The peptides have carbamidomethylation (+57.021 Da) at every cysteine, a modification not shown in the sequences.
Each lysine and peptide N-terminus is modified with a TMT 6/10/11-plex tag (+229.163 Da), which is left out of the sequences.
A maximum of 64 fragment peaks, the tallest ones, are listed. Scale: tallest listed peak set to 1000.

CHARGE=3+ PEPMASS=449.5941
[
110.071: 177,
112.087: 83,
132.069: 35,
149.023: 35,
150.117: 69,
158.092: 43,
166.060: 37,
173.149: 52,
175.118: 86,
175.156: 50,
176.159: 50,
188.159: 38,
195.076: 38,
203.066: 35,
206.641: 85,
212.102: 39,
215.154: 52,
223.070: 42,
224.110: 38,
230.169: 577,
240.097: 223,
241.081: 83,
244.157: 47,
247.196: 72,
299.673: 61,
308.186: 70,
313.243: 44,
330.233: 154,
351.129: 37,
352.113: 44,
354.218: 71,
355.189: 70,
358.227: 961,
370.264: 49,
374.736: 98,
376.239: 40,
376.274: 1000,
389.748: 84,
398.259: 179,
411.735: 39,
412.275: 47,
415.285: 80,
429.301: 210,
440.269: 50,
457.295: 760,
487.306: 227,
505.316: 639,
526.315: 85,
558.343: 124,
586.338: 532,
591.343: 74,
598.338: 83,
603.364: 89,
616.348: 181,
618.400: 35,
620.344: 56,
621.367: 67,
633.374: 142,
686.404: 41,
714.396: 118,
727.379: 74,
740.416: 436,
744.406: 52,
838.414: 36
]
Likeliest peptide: QVEQQEK
Probability correct: 0.98
Modifications: only the fixed ones | Molecular formula: C52[13C]8H101N13[15N]2O19 | Calculated mass: 1345.7607 Da | Precursor error: -0.2 ppm | Bonds covered: 6 of 6
Fragment annotation:
  376.274 y1
  358.227 b1
  457.295 b2
  505.316 y2
  230.169 whole tag
  586.338 b3
  487.306 y2-18
  429.301 a2
  616.348 y3-17
  330.233 a1
  633.374 y3
  558.343 a3
  714.396 b4
  308.186 y3-18(2+)
  744.406 y4-17
  440.269 b2-17
  244.157 y2-18(2+)
  686.404 a4

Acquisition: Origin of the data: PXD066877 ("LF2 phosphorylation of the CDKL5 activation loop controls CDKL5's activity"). Derived from Chlamydomonas reinhardtii. The sample: method: TMT 6-plex, Q Exactive Plus. Peptides were generated by digestion with trypsin. Fragmentation | HCD.